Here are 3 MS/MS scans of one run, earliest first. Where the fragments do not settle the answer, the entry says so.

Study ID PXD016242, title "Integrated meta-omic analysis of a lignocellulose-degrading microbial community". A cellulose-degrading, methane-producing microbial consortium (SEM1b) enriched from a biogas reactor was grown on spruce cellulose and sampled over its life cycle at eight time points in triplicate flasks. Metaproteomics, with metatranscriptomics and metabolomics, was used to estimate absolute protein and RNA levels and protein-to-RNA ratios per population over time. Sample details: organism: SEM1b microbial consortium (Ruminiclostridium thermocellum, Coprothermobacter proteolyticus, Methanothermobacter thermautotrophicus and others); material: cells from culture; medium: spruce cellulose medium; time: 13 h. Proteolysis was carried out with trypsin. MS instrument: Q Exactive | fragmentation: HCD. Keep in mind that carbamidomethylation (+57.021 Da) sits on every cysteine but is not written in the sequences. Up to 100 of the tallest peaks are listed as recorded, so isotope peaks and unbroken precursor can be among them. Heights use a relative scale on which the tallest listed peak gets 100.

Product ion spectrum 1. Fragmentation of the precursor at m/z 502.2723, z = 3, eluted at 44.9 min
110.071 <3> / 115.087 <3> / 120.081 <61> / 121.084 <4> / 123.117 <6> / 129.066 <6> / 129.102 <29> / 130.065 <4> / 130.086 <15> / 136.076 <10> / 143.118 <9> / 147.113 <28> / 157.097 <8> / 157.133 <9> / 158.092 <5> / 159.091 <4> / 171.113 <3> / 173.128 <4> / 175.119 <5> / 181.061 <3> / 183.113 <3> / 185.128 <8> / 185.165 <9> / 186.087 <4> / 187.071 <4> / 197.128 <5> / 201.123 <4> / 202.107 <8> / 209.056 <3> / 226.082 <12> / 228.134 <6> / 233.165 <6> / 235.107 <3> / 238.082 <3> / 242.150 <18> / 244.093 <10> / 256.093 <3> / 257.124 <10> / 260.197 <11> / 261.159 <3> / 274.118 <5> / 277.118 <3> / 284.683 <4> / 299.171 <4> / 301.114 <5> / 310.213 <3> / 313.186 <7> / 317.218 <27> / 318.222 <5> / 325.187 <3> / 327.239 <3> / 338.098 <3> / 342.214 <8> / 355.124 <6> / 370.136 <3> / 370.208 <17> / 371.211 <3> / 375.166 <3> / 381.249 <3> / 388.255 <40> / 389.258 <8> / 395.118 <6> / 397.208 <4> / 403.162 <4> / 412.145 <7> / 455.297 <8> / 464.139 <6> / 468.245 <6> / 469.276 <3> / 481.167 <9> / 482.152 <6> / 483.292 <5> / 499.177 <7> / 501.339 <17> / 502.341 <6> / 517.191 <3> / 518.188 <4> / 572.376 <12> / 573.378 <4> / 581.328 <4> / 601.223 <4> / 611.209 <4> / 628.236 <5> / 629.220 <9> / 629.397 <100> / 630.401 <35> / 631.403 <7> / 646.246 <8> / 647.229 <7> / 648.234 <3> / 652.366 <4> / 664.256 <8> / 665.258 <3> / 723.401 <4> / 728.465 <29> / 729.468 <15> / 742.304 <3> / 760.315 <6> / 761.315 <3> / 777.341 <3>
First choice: QN(+0.98)EGSFLVGAIAGLK
Estimated probability: 70%
Competing matches: Q(+0.98)NEGSFLVGAIAGLK (30%)
Localization is not certain.
Protein match: Basic membrane protein family protein (COPRO5265_0859, B5Y8V0); Position in protein: 158-172; Observed mass: 1503.795 Da
Fragment annotation (best match): 120.081 is imm. F, 121.084 is imm. F M+1, 129.066 is internal GA, 129.102 is y1-H2O, 130.086 is y1-NH3, 143.118 is internal GL-CO, 147.113 is y1, 157.097 is internal VG, 157.133 is internal AI-CO, 171.113 is internal GL, 185.128 is internal AI, 187.071 is internal EG, 226.082 is b2-H2O, 228.134 is internal VGA, 233.165 is internal FL-CO, 235.107 is internal SF, 242.150 is internal GAI, 244.093 is b2, 260.197 is y2, 261.159 is internal FL, 313.186 is internal GAIA, 317.218 is y3, 318.222 is y3 M+1, 355.124 is b3-H2O, 388.255 is y4, 389.258 is y4 M+1, 412.145 is b4-H2O, 499.177 is b5-H2O, 517.191 is b5, 572.376 is y6, 573.378 is y6 M+1, 629.397 is y7, 630.401 is y7 M+1, 631.403 is y7 M+2, 646.246 is b6-H2O, 647.229 is b6-NH3, 648.234 is b6-NH3 M+1, 664.256 is b6, 665.258 is b6 M+1, 728.465 is y8, 729.468 is y8 M+1, 760.315 is b7-NH3, 761.315 is b7-NH3 M+1, 777.341 is b7

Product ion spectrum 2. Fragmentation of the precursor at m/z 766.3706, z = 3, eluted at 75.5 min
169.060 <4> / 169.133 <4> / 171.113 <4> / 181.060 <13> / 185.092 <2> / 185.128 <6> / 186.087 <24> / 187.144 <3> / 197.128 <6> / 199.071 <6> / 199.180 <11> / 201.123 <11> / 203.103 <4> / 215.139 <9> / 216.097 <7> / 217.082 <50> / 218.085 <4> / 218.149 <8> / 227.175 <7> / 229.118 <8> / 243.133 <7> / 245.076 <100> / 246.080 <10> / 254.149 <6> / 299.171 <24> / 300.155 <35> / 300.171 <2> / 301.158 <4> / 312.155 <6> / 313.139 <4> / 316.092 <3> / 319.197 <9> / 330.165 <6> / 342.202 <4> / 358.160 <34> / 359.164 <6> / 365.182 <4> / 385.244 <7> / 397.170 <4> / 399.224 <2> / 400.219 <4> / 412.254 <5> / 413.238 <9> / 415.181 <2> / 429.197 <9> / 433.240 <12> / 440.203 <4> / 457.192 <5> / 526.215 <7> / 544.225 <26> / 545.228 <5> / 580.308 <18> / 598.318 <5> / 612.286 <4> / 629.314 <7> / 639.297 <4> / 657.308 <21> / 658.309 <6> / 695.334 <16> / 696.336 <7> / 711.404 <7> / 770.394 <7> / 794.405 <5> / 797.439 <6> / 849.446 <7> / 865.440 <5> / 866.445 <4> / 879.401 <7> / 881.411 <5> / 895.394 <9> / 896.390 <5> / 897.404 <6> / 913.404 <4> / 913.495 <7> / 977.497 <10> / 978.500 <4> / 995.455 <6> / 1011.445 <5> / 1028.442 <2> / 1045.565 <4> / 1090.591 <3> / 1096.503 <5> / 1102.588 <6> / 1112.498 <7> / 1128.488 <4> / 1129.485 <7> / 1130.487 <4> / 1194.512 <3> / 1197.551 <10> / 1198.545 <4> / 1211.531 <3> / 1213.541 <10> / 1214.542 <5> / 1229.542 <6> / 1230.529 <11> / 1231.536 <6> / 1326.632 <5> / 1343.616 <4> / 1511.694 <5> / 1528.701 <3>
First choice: DEIADIIGQITTNW(+31.99)DFNTAK
Estimated probability: 25%
Observed mass: 2296.090 Da
Fragment annotation: 171.113 is internal IG, 185.092 is internal TT-H2O, 185.128 is internal IA, 186.087 is internal GQ, 187.144 is internal IT-CO, 197.128 is internal IT-H2O, 199.180 is internal II-CO, 201.123 is y2-NH3, 203.103 is internal TT, 215.139 is internal IT, 216.097 is internal TN, 217.082 is a2, 218.085 is a2 M+1, 218.149 is y2, 227.175 is internal II, 229.118 is internal DI, 243.133 is internal EI, 245.076 is b2, 246.080 is b2 M+1, 299.171 is internal IGQ, 300.155 is internal IAD, 300.171 is internal IGQ M+1, 301.158 is internal IAD M+1, 319.197 is y3, 330.165 is a3, 342.202 is internal DII, 358.160 is b3, 359.164 is b3 M+1, 399.224 is internal DIIG, 400.219 is internal GQIT, 412.254 is internal IIGQ, 413.238 is internal IADI, 429.197 is b4, 433.240 is y4, 526.215 is b5-H2O, 544.225 is b5, 545.228 is b5 M+1, 580.308 is y5, 629.314 is a6, 639.297 is b6-H2O, 657.308 is b6, 658.309 is b6 M+1, 695.334 is y6, 696.336 is y6 M+1, 770.394 is b7, 895.394 is y7-H2O, 896.390 is y7-H2O M+1, 913.404 is y7, 1128.488 is y9, 1211.531 is y10-H2O, 1229.542 is y10

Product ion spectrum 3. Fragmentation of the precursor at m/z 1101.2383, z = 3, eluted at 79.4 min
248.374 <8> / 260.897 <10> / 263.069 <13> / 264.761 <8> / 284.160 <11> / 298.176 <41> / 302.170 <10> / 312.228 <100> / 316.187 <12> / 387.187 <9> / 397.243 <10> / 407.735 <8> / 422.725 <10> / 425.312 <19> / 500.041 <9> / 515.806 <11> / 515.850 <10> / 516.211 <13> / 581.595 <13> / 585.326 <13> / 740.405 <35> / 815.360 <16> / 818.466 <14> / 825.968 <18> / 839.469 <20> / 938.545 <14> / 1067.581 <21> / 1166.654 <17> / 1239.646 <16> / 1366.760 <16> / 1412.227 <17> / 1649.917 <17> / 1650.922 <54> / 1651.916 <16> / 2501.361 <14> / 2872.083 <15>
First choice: TITVTSSEIM(+15.99)EALEEPVSSIVEVVHSVLER at M+2
Estimated probability: 90%
Monoisotopic mass: 3298.6854 Da; Protein match: Cell shape-determining protein MreB (mreB, A3DIP0); Position in protein: 240-269; Observed mass: 3300.693 Da (M+2 peak); Residues whose order the peaks leave open: T1-T3, V4-E15, P16-S18, S19-I20, H25-R30
Fragment annotation: 284.160 is internal PVS, 298.176 is b3-H2O, 302.170 is internal TVT, 316.187 is b3, 397.243 is b4-H2O, 585.326 is b6-H2O, 740.405 is y6, 839.469 is y7, 938.545 is y8, 1067.581 is y9, 1166.654 is y10, 1366.760 is y12, 1649.917 is y15, 1650.922 is y15 M+1, 1651.916 is y15 M+2